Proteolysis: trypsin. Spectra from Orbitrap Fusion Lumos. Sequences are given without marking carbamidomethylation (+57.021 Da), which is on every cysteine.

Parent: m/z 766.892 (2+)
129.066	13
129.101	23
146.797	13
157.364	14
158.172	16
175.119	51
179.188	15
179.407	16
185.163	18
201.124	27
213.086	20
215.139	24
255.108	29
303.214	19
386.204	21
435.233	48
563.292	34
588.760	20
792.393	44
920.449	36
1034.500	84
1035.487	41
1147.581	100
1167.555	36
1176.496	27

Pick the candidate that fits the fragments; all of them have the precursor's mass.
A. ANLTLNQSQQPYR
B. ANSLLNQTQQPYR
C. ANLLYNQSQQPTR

B
Matched ions (b and y): 3 for A, 8 for B and 1 for C.

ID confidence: 0.99
Assignments: 175.12 -> y1 | 201.12 -> internal SL | 255.11 -> b3-H2O | 386.20 -> b4 | 435.23 -> y3 | 563.29 -> y4 | 792.39 -> y6 | 920.45 -> y7 | 1034.50 -> y8 | 1147.58 -> y9